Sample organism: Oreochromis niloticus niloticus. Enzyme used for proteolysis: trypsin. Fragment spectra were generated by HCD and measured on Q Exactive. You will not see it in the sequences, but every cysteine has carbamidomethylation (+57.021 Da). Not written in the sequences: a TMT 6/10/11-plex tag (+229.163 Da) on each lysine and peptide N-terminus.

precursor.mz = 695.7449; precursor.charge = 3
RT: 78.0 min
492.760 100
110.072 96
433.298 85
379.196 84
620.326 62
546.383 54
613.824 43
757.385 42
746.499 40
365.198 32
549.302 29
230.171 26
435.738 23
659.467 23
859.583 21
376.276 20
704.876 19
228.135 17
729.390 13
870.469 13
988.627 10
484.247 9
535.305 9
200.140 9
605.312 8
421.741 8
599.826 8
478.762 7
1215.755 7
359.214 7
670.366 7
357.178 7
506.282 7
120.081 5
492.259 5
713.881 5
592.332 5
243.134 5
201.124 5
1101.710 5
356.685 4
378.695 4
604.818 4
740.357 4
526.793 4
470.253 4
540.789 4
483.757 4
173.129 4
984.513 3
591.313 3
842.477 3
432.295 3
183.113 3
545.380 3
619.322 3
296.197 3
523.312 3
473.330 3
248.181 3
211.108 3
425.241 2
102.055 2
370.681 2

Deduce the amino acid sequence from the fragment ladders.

Precursor: m/z 695.7449; charge: 3+; neutral mass: 2084.213 Da.

The y series is read from the C-terminus and starts from water plus a proton (19.018):
y1 376.276: +357.258 = K(+229.16)
y2 433.298: +57.022 = G
y3 546.383: +113.085 = L/I
y4 659.467: +113.084 = L/I
y5 746.499: +87.032 = S
y6 859.583: +113.084 = L/I
y7 988.627: +129.044 = E
y8 1101.710: +113.083 = L/I
y9 1215.755: +114.045 = N
From the final y ion to the full peptide (MH+): 869.47 = an unresolved gap

Take a proton (1.007) as the start and read the b series from the N-terminus:
b1 359.214: +358.207 = E with the terminal +229.16
b2 506.282: +147.068 = F
b3 620.326: +114.044 = N
b4 757.385: +137.059 = H
b5 870.469: +113.084 = L/I
b6 984.513: +114.044 = N

Match: EFNHINLELSLLGK, calculated mass 2084.204 Da. Caveat: nothing in these steps tells L from I.

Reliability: very strong, 99%
Fragment ions:
102.055	Imm-E
110.072	Imm-H
120.081	Imm-F
173.129	int. LS-CO
183.113	int. LS-H2O
200.140	int. IN-CO
201.124	int. LS
228.135	int. IN
230.171	cleaved tag
243.134	int. LE
357.178	int. NLE
359.214	b1+
370.681	b4-NH3++
376.276	y1+
379.196	b4++
433.298	y2+
435.738	b5++
483.757	b6-H2O++
484.247	b6-NH3++
492.760	b6++
506.282	b2+
540.789	b7-NH3++
546.383	y3+
549.302	b7++
592.332	a3+
604.818	b8-H2O++
605.312	b8-NH3++
613.824	b8++
620.326	b3+
659.467	y4+
670.366	b9++
704.876	b10-H2O++
713.881	b10++
729.390	a4+
740.357	b4-NH3+
746.499	y5+
757.385	b4+
842.477	a5+
859.583	y6+
870.469	b5+
984.513	b6+
988.627	y7+
1101.710	y8+
1215.755	y9+